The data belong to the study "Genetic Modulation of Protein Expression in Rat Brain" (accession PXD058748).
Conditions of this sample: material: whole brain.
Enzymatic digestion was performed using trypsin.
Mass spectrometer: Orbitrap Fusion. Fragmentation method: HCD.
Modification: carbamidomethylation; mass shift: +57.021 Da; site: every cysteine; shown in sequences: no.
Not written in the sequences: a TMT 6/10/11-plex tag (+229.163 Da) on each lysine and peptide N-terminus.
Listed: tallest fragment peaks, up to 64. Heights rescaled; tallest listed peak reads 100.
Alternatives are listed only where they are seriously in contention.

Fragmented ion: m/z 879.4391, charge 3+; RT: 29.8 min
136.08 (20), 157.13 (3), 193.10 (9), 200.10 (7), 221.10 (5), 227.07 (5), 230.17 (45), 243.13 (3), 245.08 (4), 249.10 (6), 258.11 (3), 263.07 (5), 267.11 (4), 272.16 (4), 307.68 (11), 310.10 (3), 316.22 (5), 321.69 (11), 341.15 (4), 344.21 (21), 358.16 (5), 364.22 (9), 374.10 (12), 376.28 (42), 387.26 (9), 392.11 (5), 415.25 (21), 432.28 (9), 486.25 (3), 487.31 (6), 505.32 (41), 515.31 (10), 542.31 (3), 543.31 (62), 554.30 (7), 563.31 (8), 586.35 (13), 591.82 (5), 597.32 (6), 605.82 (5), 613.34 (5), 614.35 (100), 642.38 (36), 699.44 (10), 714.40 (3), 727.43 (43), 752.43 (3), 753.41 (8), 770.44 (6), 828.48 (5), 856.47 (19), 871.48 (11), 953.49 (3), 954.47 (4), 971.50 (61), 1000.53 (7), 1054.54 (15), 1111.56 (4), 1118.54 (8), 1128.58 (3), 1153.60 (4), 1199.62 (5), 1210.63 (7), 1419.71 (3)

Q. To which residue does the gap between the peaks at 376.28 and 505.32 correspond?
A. The distance between the peaks is 129.04, which fits the residue mass of glutamate (E), 129.04.

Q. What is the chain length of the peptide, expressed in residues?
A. A total of 19 residues.

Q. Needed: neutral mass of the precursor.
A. It comes to 2635.295 Da, via (m/z − 1.00728) × 3.

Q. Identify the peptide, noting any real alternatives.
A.
#1 NAQAIEDM(ox)VGYAQETQHEK	99%

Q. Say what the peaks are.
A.
376.28 y1
505.32 y2
642.38 y3
321.69 y3++
770.44 y4
871.48 y5
1000.53 y6
1128.58 y7
1199.62 y8
1419.71 y10
344.21 b1
415.25 b2
543.31 b3
614.35 b4
727.43 b5
856.47 b6
971.50 b7
1118.54 b8
487.31 y2-H2O
752.43 y4-H2O
753.41 y4-NH3
1111.56 y7-NH3
597.32 b4-NH3
953.49 b7-H2O
954.47 b7-NH3
1054.54 b8-CH4SO
1153.60 b9-CH4SO
1210.63 b10-CH4SO
316.22 a1
387.26 a2
515.31 a3
586.35 a4
699.44 a5
828.48 a6
200.10 internal AQ
227.07 internal ED-H2O
243.13 internal IE
245.08 internal ED
249.10 internal HE-H2O
258.11 internal QE
263.07 internal DM(ox)
267.11 internal HE
358.16 internal IED
374.10 internal EDM(ox)-H2O
392.11 internal EDM(ox)
136.08 Y immonium
230.17 intact tag